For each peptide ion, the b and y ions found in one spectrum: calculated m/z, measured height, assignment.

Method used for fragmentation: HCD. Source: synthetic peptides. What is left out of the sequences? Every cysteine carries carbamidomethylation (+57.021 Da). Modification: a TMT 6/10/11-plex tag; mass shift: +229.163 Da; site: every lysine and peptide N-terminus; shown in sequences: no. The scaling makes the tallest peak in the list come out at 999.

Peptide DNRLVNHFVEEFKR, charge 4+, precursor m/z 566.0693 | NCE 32
175.119 150 y1
308.174 70 b3++
340.226 240 y3++
345.197 609 b1
346.204 70 y6+++
360.203 30 b7+++
364.716 10 b4++
404.748 370 y4++
409.226 40 b8+++
414.250 30 b5++
440.914 40 y8+++
442.249 30 b9+++
469.269 10 y5++
471.272 50 b6++
485.263 30 b10+++
518.803 50 y6++
528.277 30 b11+++
539.801 150 b7++
592.337 90 y7++
601.679 10 y12+++
613.336 90 b8++
639.693 999 y13+++
660.867 50 y8++
662.870 60 b9++
696.386 140 b13+++
717.888 60 y9++
727.391 160 b10++
767.422 50 y10++
791.912 80 b11++
823.964 50 y11++

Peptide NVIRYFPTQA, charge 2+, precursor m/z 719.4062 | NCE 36
218.114 559 y2
319.161 230 y3
344.213 769 b1
416.214 999 y4
438.269 250 b5++
443.282 749 b2
511.803 649 b6++
556.366 370 b3
560.329 470 b7++
563.282 190 y5
610.853 599 b8++
674.882 999 b9++
712.467 180 b4
875.530 110 b5
882.447 130 y7
995.531 280 y8
1022.598 320 b6
1094.599 280 y9
1220.699 140 b8

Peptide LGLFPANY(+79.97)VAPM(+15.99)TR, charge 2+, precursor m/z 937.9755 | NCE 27
175.119 150 y1
276.167 100 y2
343.254 340 b1
400.276 170 b2
423.202 20 y3
513.360 509 b3
520.255 260 y4
591.292 80 y5
608.265 30 y10++
660.428 999 b4
690.360 30 y6
757.481 20 b5
828.518 60 b6
933.390 20 y7
942.561 30 b7
1047.433 30 y8
1118.470 30 y9
1185.591 20 b8
1215.523 360 y10
1284.659 50 b9
1355.696 170 b10
1362.591 100 y11
1475.675 20 y12
1532.697 60 y13

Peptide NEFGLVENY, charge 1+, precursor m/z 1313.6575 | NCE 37
344.213 290 b1
473.256 659 b2
620.324 370 b3
677.346 999 b4
790.430 470 b5
889.498 140 b6
1018.541 70 b7
1132.584 20 b8

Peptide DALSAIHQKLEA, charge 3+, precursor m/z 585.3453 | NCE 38
345.197 120 b1
416.234 200 b2
469.269 190 b7++
477.782 310 y6++
529.318 250 b3
533.298 170 b8++
534.324 30 y7++
616.350 539 b4
687.387 999 b5
689.440 280 y4
705.419 10 y11++
768.469 20 b10++
800.472 639 b6
817.498 240 y5
937.530 30 b7
954.557 110 y6
1067.641 10 y7

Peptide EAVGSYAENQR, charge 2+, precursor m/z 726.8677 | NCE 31
175.119 380 y1
303.178 80 y2
359.213 699 b1
417.220 509 y3
430.250 719 b2
529.318 679 b3
546.263 100 y4
586.340 240 b4
617.300 130 y5
673.372 410 b5
780.363 150 y6
836.435 490 b6
867.396 180 y7
907.472 539 b7
924.417 999 y8
1023.485 539 y9
1036.515 759 b8
1094.522 959 y10
1150.558 280 b9
1278.616 260 b10

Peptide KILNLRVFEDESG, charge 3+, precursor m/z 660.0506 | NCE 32
163.071 999 y2
294.218 416 b1++
350.760 458 b2++
407.302 458 b3++
464.323 375 b4++
520.865 125 b5++
587.428 125 b1
598.916 167 b6++
721.984 167 b8++
786.505 208 b9++
844.019 999 b10++
908.540 832 b11++
1051.505 42 y9
1165.548 125 y10
1278.632 125 y11
1391.717 83 y12

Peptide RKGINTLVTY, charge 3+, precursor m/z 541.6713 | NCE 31
182.081 270 y1
283.129 310 y2
514.342 30 b5++
564.866 290 b6++
621.408 999 b7++
670.943 919 b8++
721.466 320 b9++
1241.809 10 b7

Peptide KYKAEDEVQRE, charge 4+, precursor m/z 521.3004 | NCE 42
148.060 90 y1
294.218 150 b1++
304.162 70 y2
369.921 120 b3+++
375.749 70 b2++
393.600 80 b4+++
432.220 90 y3
436.615 150 b5+++
474.957 999 b6+++
517.971 619 b7+++
531.289 340 y4
550.994 140 b8+++
587.428 30 b1
593.680 150 b9+++
660.331 310 y5
666.852 40 y9++
711.932 110 b6++
775.358 100 y6
825.987 20 b8++
904.401 40 y7
975.438 70 y8

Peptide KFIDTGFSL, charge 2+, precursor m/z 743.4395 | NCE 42
132.102 130 y1
219.134 230 y2
481.807 999 b4++
532.331 200 b5++
560.842 370 b6++
587.428 150 b1
634.376 40 b7++
677.892 10 b8++
734.497 70 b2
847.581 20 b3
962.608 100 b4
1063.655 20 b5
1120.677 40 b6

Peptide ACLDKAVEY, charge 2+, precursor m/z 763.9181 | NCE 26
301.207 90 b1
461.238 50 b2
523.807 110 b5++
559.326 260 b6++
574.322 40 b3
608.860 669 b7++
673.381 999 b8++
689.349 420 b4
838.487 350 y5
953.514 50 y6
1066.598 40 y7
1117.644 20 b6
1216.712 10 b7
1226.629 90 y8

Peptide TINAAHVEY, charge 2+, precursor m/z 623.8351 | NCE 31
182.081 20 y1
419.243 859 b6++
444.302 20 b2
468.777 190 b7++
533.298 270 b8++
547.251 40 y4
558.345 50 b3
629.382 180 b4
700.419 999 b5
837.478 110 b6

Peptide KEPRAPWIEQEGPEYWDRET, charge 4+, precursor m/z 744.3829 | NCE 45
120.066 80 y1
249.108 30 y2
294.218 90 b1++
323.880 230 b4+++
347.559 70 b5+++
358.739 519 b2++
379.910 280 b6+++
405.209 999 y3
407.265 90 b3++
441.936 460 b7+++
479.631 190 b8+++
485.316 410 b4++
520.236 340 y4
520.834 120 b5++
522.645 240 b9+++
548.241 40 y8++
565.331 60 b10+++
569.361 240 b6++
587.428 300 b1
662.401 639 b7++
705.302 30 y11++
706.315 390 y5
716.471 470 b2
718.943 250 b8++
783.464 330 b9++
813.523 30 b3
847.493 60 b10++
869.379 440 y6
940.525 40 b12++
998.421 150 y7
1095.474 110 y8
1152.496 150 y9

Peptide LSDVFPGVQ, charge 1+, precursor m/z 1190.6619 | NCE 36
343.254 80 b1
400.219 30 y4
430.286 40 b2
545.313 999 b3
547.287 10 y5
644.382 310 b4
791.450 160 b5
888.503 20 b6
945.524 40 b7
1044.593 10 b8